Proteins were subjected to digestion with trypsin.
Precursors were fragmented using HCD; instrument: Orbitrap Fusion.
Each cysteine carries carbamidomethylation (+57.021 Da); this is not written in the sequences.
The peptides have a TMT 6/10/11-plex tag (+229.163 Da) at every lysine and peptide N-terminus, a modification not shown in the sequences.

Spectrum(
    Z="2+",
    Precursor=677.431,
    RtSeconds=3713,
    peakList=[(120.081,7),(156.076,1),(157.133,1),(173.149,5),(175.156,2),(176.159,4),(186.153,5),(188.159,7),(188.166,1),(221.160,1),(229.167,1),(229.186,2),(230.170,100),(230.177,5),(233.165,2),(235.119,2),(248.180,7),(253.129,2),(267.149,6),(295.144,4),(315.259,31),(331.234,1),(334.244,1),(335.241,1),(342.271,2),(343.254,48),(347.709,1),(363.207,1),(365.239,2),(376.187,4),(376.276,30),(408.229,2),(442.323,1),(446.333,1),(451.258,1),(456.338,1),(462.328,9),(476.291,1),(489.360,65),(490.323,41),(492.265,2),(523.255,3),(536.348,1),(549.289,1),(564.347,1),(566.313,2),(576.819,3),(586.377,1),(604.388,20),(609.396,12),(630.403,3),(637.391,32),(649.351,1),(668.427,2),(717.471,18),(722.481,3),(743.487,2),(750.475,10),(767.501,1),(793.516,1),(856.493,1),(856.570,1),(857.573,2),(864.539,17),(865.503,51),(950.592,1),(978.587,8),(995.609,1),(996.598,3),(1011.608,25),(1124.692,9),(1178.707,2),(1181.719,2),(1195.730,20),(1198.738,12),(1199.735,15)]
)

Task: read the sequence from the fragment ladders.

Given a precursor m/z of 677.431 and a charge of 2+, the neutral mass equals 1352.847 Da.

y series, read from the C-terminus, beginning at water plus a proton (19.018):
y1 376.276: +357.258 = K(+229.16)
y2 489.360: +113.084 = L/I
y3 604.388: +115.028 = D
y4 717.471: +113.083 = L/I
y5 864.539: +147.068 = F
y6 1011.608: +147.069 = F
Delta (MH+ - last y): 342.25 = L/I with the terminal +229.16

Here is the b series, read from the N-terminus and starting from a proton (1.007):
b1 343.254: +342.247 = L/I with the terminal +229.16
b2 490.323: +147.069 = F
b3 637.391: +147.068 = F
b4 750.475: +113.084 = L/I
b5 865.503: +115.028 = D
b6 978.587: +113.084 = L/I
Delta mass, final b ion to full peptide (MH+ minus water): 357.26 = K(+229.16)

The matched sequence, LFFLDLK, has a theoretical mass of 1352.847 Da. Note that the steps do not separate L from I.

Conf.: 99%
Labelled peaks:
imm F: 120.081
intact tag: 230.170
internal-FF-CO: 267.149
internal-FF: 295.144
a1+: 315.259
b1+: 343.254
internal-FLD: 376.187
y1+: 376.276
internal-FFL: 408.229
a2+: 462.328
y2+: 489.360
b2+: 490.323
internal-FFLD: 523.255
y3-H2O+: 586.377
y3+: 604.388
a3+: 609.396
b3+: 637.391
p-H2O++: 668.427
y4+: 717.471
a4+: 722.481
b4+: 750.475
y5+: 864.539
b5+: 865.503
a6+: 950.592
b6+: 978.587
y6+: 1011.608